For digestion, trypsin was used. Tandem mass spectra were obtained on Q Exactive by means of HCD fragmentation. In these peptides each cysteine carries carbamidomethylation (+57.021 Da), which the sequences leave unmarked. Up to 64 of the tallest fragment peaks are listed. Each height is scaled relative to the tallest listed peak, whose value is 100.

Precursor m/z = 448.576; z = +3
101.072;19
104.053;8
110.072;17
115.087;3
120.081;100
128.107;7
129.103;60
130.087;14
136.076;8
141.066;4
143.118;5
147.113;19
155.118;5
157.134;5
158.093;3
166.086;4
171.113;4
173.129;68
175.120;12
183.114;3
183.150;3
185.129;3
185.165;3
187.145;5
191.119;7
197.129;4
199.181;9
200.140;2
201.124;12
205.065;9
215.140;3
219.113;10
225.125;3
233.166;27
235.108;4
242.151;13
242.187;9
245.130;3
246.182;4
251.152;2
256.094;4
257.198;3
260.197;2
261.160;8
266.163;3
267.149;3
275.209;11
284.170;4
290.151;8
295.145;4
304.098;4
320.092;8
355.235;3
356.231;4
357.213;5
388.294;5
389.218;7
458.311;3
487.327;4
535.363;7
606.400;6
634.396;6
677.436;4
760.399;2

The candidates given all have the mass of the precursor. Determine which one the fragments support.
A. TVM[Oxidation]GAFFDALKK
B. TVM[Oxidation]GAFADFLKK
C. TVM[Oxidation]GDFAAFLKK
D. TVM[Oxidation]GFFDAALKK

C fits best. Matched b and y fragment ions: 4 for A, 5 for B, 7 for C and 4 for D.

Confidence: almost certain, 99%
Ion assignments:
mz,ion
104.05,imm. M
120.08,imm. F
129.10,y1-H2O
130.09,y1-NH3
147.11,y1
173.13,a2
183.11,b2-H2O
191.12,int(FA-CO)
201.12,b2
205.07,int(M[Oxidation]G)
219.11,int(FA)
233.17,int(FL-CO)
242.19,int(LK)
257.20,y2-H2O
261.16,int(FL)
275.21,y2
290.15,int(FAA)
320.09,int(M[Oxidation]GD)
388.29,y3
535.36,y4
606.40,y5
677.44,y6